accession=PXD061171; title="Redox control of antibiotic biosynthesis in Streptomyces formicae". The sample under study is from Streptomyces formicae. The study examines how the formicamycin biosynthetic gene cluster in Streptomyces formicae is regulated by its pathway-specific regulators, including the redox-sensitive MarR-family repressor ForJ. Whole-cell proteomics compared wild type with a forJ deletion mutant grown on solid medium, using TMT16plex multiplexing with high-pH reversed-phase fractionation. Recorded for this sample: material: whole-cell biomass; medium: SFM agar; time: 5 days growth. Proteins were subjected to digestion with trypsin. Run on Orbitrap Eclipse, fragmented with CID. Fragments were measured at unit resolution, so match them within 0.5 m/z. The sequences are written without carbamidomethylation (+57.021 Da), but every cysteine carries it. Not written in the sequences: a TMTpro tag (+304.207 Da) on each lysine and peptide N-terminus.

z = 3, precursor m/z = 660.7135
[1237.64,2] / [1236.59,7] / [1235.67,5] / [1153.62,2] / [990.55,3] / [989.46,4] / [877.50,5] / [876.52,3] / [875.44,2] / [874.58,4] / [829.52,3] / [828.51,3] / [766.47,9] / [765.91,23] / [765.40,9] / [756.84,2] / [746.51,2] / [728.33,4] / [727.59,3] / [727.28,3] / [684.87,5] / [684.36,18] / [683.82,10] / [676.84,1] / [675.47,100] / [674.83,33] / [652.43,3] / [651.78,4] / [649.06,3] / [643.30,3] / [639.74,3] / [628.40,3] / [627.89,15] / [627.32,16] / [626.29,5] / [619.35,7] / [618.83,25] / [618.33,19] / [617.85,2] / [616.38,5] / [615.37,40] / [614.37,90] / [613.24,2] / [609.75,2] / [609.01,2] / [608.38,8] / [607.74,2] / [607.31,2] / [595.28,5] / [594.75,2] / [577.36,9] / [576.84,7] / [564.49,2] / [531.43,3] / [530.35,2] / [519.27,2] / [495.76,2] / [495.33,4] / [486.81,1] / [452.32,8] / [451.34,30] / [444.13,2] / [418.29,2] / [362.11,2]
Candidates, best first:
#1 LLSGAQDYTIYK | 0.99
Modified residues: only the fixed ones; Chemical formula: C79[13C]14H148N16[15N]4O26; Precursor mass error: -1.9 ppm; Intensity explained: 70%; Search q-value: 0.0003; Species: Streptomyces formicae; Measured neutral mass: 1979.119 Da
Fragment ions: 418.29 b1; 451.34 y1; 452.32 y1 M+1; 495.33 b7²⁺; 531.43 b2; 576.84 b8²⁺; 614.37 y2; 615.37 y2 M+1; 618.83 b9-H2O²⁺ or b9-NH3²⁺; 627.32 b9²⁺; 674.83 b10-H2O²⁺; 675.47 b4; 684.36 b10²⁺; 727.59 y3; 746.51 b5; 765.91 b11²⁺; 828.51 y4; 874.58 b6; 875.44 b6 M+1; 989.46 b7; 990.55 b7 M+1; 1235.67 b9-H2O